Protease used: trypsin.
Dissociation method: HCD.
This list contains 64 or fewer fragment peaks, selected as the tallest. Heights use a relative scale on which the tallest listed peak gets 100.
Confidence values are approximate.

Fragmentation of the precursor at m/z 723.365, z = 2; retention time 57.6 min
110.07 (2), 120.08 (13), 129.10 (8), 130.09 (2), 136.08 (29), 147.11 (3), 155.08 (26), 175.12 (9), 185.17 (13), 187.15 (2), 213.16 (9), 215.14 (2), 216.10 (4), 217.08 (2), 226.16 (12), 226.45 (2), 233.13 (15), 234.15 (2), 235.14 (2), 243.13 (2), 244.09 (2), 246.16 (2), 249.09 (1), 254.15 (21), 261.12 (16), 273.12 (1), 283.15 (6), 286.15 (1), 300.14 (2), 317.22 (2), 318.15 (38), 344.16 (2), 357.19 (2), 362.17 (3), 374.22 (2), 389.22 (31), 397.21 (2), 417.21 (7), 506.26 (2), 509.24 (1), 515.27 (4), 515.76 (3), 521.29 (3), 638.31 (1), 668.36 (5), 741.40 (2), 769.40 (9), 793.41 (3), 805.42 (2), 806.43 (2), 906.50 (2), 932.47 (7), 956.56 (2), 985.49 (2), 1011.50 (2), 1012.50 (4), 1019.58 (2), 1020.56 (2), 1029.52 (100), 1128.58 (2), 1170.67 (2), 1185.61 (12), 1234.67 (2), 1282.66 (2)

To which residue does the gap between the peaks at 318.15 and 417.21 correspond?
With a residue mass of 99.07, valine (V) matches the gap of 99.06.

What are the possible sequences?
- YPGVPYTFFAQR, 99%

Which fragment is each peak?
120.08 = imm. F, 136.08 = imm. Y, 155.08 = internal PG, 175.12 = y(1), 233.13 = a(2), 254.15 = internal PGV, 261.12 = b(2), 286.15 = y(2)-NH3, 300.14 = b(3)-H2O, 318.15 = b(3), 344.16 = internal PYT-H2O, 357.19 = y(3)-NH3, 362.17 = internal PYT, 374.22 = y(3), 389.22 = a(4), 417.21 = b(4), 506.26 = y(8)-H2O(2+), 509.24 = internal PYTF, 515.27 = y(8)(2+), 521.29 = y(4), 668.36 = y(5), 769.40 = y(6), 932.47 = y(7), 1011.50 = y(8)-H2O, 1012.50 = y(8)-NH3, 1029.52 = y(8), 1128.58 = y(9), 1185.61 = y(10), 1282.66 = y(11)